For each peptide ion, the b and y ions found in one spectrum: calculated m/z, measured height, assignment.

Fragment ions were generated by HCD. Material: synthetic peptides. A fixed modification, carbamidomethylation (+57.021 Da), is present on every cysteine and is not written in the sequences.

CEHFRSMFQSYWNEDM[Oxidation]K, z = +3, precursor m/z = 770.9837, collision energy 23
147.11 12 y1
290.08 8 b2
294.15 67 y2
427.14 11 b3
474.69 16 b7++
548.23 28 b8++
612.26 100 b9++
652.26 43 y5
655.77 76 b10++
737.31 54 b11++
830.35 30 b12++
838.34 64 y6
942.91 15 y14++
951.89 13 b14++
1001.40 32 y7
1009.40 70 b15++
1011.44 54 y15++
1082.92 15 b16++
1088.44 46 y8
1216.49 13 y9

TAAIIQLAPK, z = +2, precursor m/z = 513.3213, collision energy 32
147.11 6 y1
173.09 100 b2
244.13 71 b3
244.17 48 y2
315.20 22 y3
335.22 4 y6++
357.21 11 b4
391.76 2 y7++
427.28 4 y8++
428.29 13 y4
470.30 2 b5
556.35 22 y5
598.36 1 b6
669.43 75 y6
711.44 1 b7
782.51 33 y7
853.55 66 y8
924.59 5 y9

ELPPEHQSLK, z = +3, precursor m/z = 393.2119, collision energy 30
147.11 27 y1
243.13 5 b2
260.20 6 y2
306.68 7 y5++
347.23 9 y3
371.20 1 y6++
419.72 100 y7++
468.25 84 y8++
475.29 9 y4
612.35 26 y5
741.39 19 y6
838.44 39 y7

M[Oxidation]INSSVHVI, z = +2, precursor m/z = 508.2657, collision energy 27
132.10 4 y1
231.17 11 y2
261.13 39 b2
368.23 27 y3
375.17 12 b3
378.21 1 y7++
393.18 38 b7++
442.72 17 b8++
462.20 3 b4
467.30 7 y4
554.33 10 y5
641.36 23 y6
648.30 4 b6
755.40 100 y7
785.36 11 b7
868.49 13 y8

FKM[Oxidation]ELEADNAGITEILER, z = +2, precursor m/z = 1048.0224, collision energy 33
175.12 45 y1
276.17 60 b2
304.16 17 y2
417.25 35 y3
423.21 14 b3
530.33 26 y4
552.25 17 b4
659.37 18 y5
665.33 22 b5
760.42 48 y6
794.38 5 b6
865.41 6 b7
873.50 11 y7
930.53 72 y8
974.49 15 y17++
980.44 14 b8
1001.56 38 y9
1115.61 71 y10
1165.52 4 b10
1230.63 66 y11
1301.67 100 y12
1430.71 64 y13
1543.80 21 y14
1672.84 12 y15

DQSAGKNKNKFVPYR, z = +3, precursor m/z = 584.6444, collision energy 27
175.12 7 y1
218.12 1 y3++
244.09 42 b2
331.12 8 b3
402.16 1 b4
405.24 6 y6++
435.24 33 y3
459.18 1 b5
462.26 7 y7++
472.23 5 b9++
526.31 3 y8++
534.30 22 y4
536.28 25 b10++
583.33 7 y9++
609.81 10 b11++
647.37 3 y10++
659.35 14 b12++
675.89 28 y11++
681.37 37 y5
701.32 1 b7
711.40 30 y12++
754.92 100 y13++
789.41 1 b14++
809.47 7 y6
829.42 5 b8
923.51 4 y7
943.46 1 b9
1051.60 1 y8
1165.65 1 y9

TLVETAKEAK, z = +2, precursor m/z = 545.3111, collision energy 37
147.11 10 y1
215.14 100 b2
218.15 17 y2
273.67 1 y5++
314.21 8 b3
324.19 3 y6++
347.19 13 y3
372.22 1 b7++
388.71 3 y7++
438.25 14 y8++
443.25 2 b4
475.29 18 y4
494.79 3 y9++
544.30 1 b5
546.32 14 y5
615.33 1 b6
647.37 46 y6
776.41 57 y7
872.47 3 b8
875.48 75 y8
988.57 2 y9

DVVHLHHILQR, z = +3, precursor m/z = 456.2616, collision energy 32
175.12 100 y1
215.10 9 b2
303.18 9 y2
333.71 6 y5++
402.24 12 y6++
416.26 15 y3
451.23 6 b4
458.78 6 y7++
527.31 15 y8++
529.35 13 y4
576.84 19 y9++
666.40 18 y5
803.46 15 y6
916.55 9 y7

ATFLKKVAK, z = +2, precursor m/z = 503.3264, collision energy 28
147.11 41 y1
173.09 27 b2
218.15 22 y2
317.22 9 y3
320.16 20 b3
417.28 100 y7++
433.24 11 b4
445.31 24 y4
467.81 50 y8++
561.34 4 b5
573.41 45 y5
686.49 52 y6
689.43 11 b6
788.50 26 b7
833.56 71 y7
859.54 41 b8
934.61 4 y8

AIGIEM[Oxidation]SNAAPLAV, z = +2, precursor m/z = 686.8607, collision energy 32
118.09 21 y1
185.13 20 b2
189.12 55 y2
242.15 12 b3
302.21 6 y3
355.23 6 b4
399.26 69 y4
470.30 6 y5
484.28 4 b5
631.31 5 b6
832.39 15 b8
903.42 55 b9
974.46 100 b10
1184.60 4 b12

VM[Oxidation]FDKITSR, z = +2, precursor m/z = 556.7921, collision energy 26
175.12 6 y1
247.11 29 b2
262.15 4 y2
302.69 2 y5++
360.21 1 y6++
363.20 15 y3
394.18 6 b3
433.74 23 y7++
476.28 18 y4
507.26 77 y8++
509.21 9 b4
604.38 26 y5
637.30 2 b5
719.40 23 y6
750.39 5 b6
866.47 100 y7
938.47 1 b8
1013.51 3 y8